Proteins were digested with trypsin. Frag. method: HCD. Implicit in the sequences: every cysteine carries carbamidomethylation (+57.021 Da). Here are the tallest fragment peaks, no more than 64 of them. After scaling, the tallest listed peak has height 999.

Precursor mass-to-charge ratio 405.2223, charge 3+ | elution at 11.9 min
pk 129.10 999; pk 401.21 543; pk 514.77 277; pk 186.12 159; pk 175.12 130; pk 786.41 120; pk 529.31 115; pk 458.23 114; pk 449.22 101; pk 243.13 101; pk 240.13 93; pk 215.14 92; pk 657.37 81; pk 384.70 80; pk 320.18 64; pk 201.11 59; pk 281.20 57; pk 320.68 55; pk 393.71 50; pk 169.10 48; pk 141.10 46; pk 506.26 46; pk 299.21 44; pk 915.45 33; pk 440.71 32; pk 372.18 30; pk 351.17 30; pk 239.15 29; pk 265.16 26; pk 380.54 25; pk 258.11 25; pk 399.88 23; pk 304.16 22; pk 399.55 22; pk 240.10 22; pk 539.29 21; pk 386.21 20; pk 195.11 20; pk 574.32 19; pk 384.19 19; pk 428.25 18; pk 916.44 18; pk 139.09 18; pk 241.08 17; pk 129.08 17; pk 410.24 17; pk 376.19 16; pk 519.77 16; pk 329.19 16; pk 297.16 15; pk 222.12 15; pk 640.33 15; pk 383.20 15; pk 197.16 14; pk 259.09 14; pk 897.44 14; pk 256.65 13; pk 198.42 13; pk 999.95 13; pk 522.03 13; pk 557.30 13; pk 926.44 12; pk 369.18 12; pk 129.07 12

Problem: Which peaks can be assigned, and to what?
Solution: {"141.10": "b3-H2O++", "169.10": "b2-NH3", "175.12": "y1", "186.12": "b2", "201.11": "y3++", "215.14": "internal LE-CO", "241.08": "internal EE-H2O", "243.13": "internal LE", "256.65": "y4-NH3++", "258.11": "internal EQ", "259.09": "internal EE", "265.16": "y4++", "281.20": "b3-H2O", "299.21": "b3", "304.16": "y2", "320.18": "y5-H2O++", "320.68": "y5-NH3++", "329.19": "y5++", "383.20": "y3-H2O", "384.19": "y3-NH3", "384.70": "y6-H2O++", "386.21": "y9+++", "393.71": "y6++", "399.55": "p-NH3+++", "401.21": "y3", "410.24": "b4-H2O", "428.25": "b4", "449.22": "y7-H2O++", "458.23": "y7++", "506.26": "y8-NH3++", "514.77": "y8++", "529.31": "y4", "539.29": "b5-H2O", "557.30": "b5", "640.33": "y5-NH3", "657.37": "y5", "786.41": "y6", "897.44": "y7-H2O", "915.45": "y7"}

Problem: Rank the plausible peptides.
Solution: GKLEEQKPER (very strong)